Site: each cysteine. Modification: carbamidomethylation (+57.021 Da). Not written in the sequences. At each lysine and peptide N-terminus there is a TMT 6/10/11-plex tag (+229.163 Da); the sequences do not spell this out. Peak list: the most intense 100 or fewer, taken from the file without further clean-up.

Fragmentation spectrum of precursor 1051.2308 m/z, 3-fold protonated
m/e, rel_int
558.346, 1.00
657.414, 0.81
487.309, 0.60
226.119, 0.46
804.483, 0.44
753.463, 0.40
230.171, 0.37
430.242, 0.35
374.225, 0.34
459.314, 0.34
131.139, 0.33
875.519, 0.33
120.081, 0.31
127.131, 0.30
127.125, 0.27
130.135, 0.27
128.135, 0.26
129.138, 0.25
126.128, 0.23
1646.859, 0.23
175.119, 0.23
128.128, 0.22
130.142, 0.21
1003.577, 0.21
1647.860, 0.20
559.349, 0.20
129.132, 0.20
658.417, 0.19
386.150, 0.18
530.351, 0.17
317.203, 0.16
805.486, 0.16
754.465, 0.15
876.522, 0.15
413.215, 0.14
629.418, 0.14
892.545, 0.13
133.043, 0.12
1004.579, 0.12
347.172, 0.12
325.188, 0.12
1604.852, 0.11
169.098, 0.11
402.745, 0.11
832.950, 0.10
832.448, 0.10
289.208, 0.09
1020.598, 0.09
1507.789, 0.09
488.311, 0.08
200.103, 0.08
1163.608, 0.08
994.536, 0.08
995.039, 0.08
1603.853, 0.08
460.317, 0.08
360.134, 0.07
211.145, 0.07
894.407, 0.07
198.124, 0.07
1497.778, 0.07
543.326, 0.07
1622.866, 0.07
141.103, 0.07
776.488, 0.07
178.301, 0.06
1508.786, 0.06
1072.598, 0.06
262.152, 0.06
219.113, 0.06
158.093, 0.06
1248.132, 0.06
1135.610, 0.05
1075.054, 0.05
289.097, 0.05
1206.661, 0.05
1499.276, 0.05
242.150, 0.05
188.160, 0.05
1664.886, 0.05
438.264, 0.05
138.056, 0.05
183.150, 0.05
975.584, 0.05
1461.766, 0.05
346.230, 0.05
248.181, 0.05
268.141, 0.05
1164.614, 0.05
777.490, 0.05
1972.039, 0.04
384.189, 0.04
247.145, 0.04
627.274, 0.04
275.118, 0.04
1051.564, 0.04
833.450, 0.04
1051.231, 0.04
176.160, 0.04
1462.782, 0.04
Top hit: SGLAVFAQCPQVPASQNEQRPLLPASR via the M+1 peak (0.75); SGLAVFAQCPQ(+0.98)VPASQNEQRPLLPASR (0.10)
The extra dalton could be deamidation or an isotope peak.
Observed mass: 3150.671 Da (M+1 peak)
Peaks accounted for (first sequence): 175.12 y1, 262.15 y2, 430.24 y4, 543.33 y5, 753.46 y7, 832.45 y15^2, 994.54 y18^2, 317.20 b1, 374.23 b2, 487.31 b3, 558.35 b4, 657.41 b5, 804.48 b6, 875.52 b7, 1003.58 b8, 1163.61 b9, 1248.13 b21^2, 158.09 y1-17, 413.22 y4-17, 892.55 y8-17, 1020.60 y9-17, 1646.86 y15-17, 289.21 a1, 346.23 a2, 459.31 a3, 530.35 a4, 629.42 a5, 776.49 a6, 975.58 a8, 1135.61 a9, 141.10 PA-28 internal, 169.10 PA internal, 183.15 PL-28 internal, 198.12 PQ-28 internal, 200.10 AQ internal, 211.15 PL internal, 219.11 FA internal, 226.12 PQ internal, 242.15 GLA internal, 247.15 VF internal, 289.10 QC internal, 325.19 PQV internal, 347.17 FAQ internal, 360.13 AQC internal, 384.19 PASQ internal, 386.15 QCP internal, 627.27 PASQNE internal, 120.08 immonium F, 133.04 immonium C(cam), 230.17 whole tag, 126.13 reporter, 127.13 reporter, 127.13 reporter, 128.13 reporter, 128.14 reporter, 129.13 reporter, 129.14 reporter, 130.14 reporter, 130.14 reporter, 131.14 reporter, 460.32 a3 13C, 488.31 b3 13C, 559.35 b4 13C, 658.42 b5 13C, 754.47 y7 13C, 777.49 a6 13C, 805.49 b6 13C, 832.95 y15^2 13C, 833.45 y15^2 13C2, 876.52 b7 13C, 995.04 y18^2 13C, 1004.58 b8 13C, 1164.61 b9 13C, 1647.86 y15-17 13C

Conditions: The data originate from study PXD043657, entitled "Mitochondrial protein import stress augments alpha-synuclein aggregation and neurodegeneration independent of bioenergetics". The sample was obtained from Mus musculus. Experimental condition: material: spinal cord, Triton X-100 insoluble fraction; extract: 0.5% Triton X-100 insoluble fraction. Peptides were produced with trypsin as the protease. Note that the instrument was Orbitrap Fusion Lumos.